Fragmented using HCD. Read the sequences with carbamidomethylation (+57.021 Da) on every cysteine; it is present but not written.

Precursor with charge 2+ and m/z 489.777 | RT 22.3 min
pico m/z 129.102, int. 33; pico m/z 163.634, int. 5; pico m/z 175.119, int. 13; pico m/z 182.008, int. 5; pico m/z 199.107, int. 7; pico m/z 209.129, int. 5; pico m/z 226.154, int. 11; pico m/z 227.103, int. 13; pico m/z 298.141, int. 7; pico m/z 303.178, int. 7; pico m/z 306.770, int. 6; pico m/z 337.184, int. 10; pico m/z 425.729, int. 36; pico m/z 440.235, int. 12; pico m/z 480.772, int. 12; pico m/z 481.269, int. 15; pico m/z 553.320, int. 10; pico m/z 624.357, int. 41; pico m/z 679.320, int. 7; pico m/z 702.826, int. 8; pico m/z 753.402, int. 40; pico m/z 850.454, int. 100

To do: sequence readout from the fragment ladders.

Precursor m/z = 489.777, charge = 2+, neutral mass = 977.539 Da.

Series: y; read from: C-terminus; start: water plus a proton (19.018):
y1 175.119: +156.101 = R
y2 303.178: +128.059 = Q
y3 440.235: +137.057 = H
y4 553.320: +113.085 = L/I
y5 624.357: +71.037 = A
y6 753.402: +129.045 = E
y7 850.454: +97.052 = P
Gap between the last y ion and the whole peptide (MH+): 128.09 = K

Peptide matched to the spectrum: KPEAIHQR, computed mass 977.541 Da. Note that the steps do not separate L from I.

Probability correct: 99%
Ions assigned:
* 175.12 = y1
* 199.11 = internal PE-CO
* 209.13 = b2-NH3
* 226.15 = b2
* 227.10 = internal PE
* 298.14 = internal PEA
* 303.18 = y2
* 337.18 = b3-H2O
* 425.73 = y7^2
* 440.24 = y3
* 480.77 = parent-H2O^2
* 481.27 = parent-NH3^2
* 553.32 = y4
* 624.36 = y5
* 753.40 = y6
* 850.45 = y7